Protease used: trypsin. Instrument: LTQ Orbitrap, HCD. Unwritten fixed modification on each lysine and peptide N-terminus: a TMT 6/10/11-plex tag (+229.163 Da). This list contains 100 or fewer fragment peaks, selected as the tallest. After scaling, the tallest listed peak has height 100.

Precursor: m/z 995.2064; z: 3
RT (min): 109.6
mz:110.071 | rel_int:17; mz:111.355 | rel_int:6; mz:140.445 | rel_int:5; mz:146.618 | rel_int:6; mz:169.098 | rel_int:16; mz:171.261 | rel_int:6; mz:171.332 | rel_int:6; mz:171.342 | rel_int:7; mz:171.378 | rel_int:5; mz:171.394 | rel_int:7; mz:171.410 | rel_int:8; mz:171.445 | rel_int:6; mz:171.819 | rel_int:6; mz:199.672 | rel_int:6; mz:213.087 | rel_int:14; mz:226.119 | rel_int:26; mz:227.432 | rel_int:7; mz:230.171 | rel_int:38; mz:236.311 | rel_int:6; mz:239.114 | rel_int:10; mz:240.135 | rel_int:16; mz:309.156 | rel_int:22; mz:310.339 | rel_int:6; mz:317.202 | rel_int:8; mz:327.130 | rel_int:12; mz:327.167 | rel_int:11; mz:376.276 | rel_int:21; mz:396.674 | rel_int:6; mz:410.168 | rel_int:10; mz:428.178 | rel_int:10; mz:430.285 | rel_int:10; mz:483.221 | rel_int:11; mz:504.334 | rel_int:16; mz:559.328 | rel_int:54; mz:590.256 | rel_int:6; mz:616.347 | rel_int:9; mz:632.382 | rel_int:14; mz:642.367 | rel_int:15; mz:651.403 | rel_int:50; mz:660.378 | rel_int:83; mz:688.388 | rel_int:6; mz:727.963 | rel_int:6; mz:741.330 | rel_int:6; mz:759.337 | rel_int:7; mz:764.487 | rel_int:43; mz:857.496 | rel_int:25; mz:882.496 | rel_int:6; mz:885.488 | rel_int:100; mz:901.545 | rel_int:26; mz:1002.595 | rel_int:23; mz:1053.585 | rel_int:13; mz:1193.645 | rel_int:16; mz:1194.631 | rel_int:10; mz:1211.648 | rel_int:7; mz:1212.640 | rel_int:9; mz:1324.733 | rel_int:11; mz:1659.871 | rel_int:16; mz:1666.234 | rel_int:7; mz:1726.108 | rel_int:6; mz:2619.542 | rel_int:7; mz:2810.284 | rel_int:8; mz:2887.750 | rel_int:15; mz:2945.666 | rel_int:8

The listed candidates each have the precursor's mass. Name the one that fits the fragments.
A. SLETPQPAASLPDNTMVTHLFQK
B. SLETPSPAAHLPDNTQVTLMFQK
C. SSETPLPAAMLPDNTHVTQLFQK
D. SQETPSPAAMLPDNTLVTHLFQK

Answer: A

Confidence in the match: almost certain
Fragment annotation: 885.488 = b6+, 660.378 = b4+, 559.328 = b3+, 651.403 = y3+, 764.487 = y4+, 230.171 = intact tag, 226.119 = internal PQ, 901.545 = y5+, 857.496 = a6+, 1002.595 = y6+, 309.156 = internal TPQ-H2O, 376.276 = y1+, 110.071 = H immonium, 504.334 = y2+, 169.098 = internal PA, 1659.871 = y12+, 1193.645 = b10-H2O+, 240.135 = internal PAA, 642.367 = b4-H2O+, 213.087 = internal PD, 632.382 = a4+, 1053.585 = b8+, 327.130 = internal PDN, 327.167 = internal TPQ, 1324.733 = b11+, 428.178 = internal PDNT, 430.285 = b2+, 239.114 = internal TH, 1194.631 = b10-NH3+, 1212.640 = b10+ M+1, 317.202 = b1+, 1211.648 = b10+